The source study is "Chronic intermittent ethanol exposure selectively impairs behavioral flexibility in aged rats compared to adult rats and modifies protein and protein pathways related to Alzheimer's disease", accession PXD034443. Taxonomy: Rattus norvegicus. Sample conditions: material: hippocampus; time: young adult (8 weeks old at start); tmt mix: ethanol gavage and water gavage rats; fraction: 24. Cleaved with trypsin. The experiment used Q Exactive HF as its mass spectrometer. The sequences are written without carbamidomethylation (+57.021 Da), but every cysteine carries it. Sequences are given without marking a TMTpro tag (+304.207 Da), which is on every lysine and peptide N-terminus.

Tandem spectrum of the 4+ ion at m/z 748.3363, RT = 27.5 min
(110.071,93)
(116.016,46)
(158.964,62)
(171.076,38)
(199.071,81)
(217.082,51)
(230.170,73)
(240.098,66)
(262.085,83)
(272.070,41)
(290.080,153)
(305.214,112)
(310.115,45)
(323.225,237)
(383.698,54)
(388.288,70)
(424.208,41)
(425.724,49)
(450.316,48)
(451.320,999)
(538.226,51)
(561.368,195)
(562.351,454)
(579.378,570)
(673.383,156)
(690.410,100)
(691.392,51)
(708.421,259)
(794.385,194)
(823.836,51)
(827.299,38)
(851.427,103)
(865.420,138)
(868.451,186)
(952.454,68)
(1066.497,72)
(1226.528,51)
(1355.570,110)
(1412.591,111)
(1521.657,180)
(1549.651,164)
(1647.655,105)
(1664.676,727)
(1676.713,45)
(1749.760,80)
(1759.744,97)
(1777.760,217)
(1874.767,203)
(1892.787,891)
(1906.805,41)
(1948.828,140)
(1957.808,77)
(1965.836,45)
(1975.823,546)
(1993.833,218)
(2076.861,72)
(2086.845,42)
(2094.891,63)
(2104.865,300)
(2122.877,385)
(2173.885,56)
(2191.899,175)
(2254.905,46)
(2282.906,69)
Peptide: TDSGEASNCEGHDLDTECEQK - near certain, 99%
Molecular formula: C106[13C]14H190N30[15N]4O50S2
Share of listed intensity explained: 85%
Bond coverage: 16 of 20
Observed mass: 2989.316 Da
Peak assignments: y1 451.320, y2 579.378, y3 708.421, y4 868.451, b5 794.385, b6 865.420, b7 952.454, b8 1066.497, b9 1226.528, b10 1355.570, b11 1412.591, b12 1549.651, b13 1664.676, b14 1777.760, b15 1892.787, b16 1993.833, b17 2122.877, b18 2282.906, y2-H2O 561.368, y2-NH3 562.351, y3-H2O 690.410, y3-NH3 691.392, y4-NH3 851.427, y4-H2O^2+ 425.724, y13-H2O 1906.805, b13-NH3 1647.655, b13-H2O^2+ 823.836, b14-H2O 1759.744, b15-H2O 1874.767, b16-H2O 1975.823, b17-H2O 2104.865, a12 1521.657, a14 1749.760, a16 1965.836, a17 2094.891, a18 2254.905, internal-DT-H2O 199.071, internal-DT 217.082, internal-CE-CO 262.085, internal-CE-H2O 272.070, internal-CE 290.080, internal-GHD 310.115, imm H 110.071, whole tag 305.214